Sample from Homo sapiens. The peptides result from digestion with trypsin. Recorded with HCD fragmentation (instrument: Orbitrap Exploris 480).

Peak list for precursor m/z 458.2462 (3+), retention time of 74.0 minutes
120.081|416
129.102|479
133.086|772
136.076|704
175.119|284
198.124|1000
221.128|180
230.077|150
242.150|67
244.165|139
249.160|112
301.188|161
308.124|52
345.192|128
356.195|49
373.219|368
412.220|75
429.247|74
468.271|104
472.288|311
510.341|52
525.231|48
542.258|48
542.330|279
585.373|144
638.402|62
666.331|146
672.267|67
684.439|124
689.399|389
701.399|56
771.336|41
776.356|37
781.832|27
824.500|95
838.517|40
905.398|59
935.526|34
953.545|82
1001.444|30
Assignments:
* 175.12 = y1
* 230.08 = b2
* 356.20 = y3-NH3
* 373.22 = y3
* 472.29 = y4
* 525.23 = b5-NH3
* 542.26 = b5
* 585.37 = y5
* 672.27 = b6-NH3
* 684.44 = y6
* 771.34 = b7-NH3
* 838.52 = y8-CH4SO
Top hit: DNIQAM[Oxidation]VIVPTR
Chance of being right: 99%
Monoisotopic mass: 1371.7180 Da; From protein: Probable ATP-dependent RNA helicase DDX6 (DDX6, P26196); Residues: 163-174; Precursor neutral mass: 1371.717 Da; Residues whose order the peaks leave open: D1-N2, I3-A5, P10-T11